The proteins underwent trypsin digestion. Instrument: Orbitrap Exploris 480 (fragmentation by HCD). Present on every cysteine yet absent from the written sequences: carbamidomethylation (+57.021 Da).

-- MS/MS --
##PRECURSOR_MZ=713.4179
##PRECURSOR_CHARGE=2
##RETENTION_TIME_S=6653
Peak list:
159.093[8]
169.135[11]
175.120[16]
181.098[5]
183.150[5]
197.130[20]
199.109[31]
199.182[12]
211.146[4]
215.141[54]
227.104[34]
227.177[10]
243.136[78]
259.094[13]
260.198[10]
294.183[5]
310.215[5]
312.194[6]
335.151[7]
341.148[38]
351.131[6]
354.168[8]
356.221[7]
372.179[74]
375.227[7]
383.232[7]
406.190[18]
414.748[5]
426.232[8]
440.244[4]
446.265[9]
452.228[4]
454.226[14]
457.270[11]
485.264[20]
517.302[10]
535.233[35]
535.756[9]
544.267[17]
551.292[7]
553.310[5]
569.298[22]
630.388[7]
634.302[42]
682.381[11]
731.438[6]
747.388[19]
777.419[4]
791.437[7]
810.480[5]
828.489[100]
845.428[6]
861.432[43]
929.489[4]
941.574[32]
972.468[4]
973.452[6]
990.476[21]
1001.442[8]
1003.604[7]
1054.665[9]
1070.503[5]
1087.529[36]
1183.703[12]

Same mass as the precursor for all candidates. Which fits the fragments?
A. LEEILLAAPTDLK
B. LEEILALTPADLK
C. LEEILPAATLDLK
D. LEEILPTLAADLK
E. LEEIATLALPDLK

D, which is LEEILPTLAADLK. Matched fragment ions of the b and y series: 10 for A, 11 for B, 11 for C, 14 for D and 8 for E.

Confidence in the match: very strong, 99%
Matched peaks: internal PT-H2O at 181.10, internal LP-CO at 183.15, internal PT at 199.11, internal IL-CO at 199.18, internal LP at 211.15, a2 at 215.14, internal IL at 227.18, b2 at 243.14, internal EE at 259.09, y2 at 260.20, internal LPT-H2O at 294.18, internal LPT at 312.19, b3-H2O at 354.17, internal EIL at 356.22, b3 at 372.18, y3 at 375.23, internal PTLA at 383.23, y8++ at 414.75, y4 at 446.27, a4 at 457.27, b4 at 485.26, y5 at 517.30, internal PTLAAD at 569.30, y6 at 630.39, y7 at 731.44, y8-H2O at 810.48, y8 at 828.49, y9 at 941.57, y10 at 1054.67, y11 at 1183.70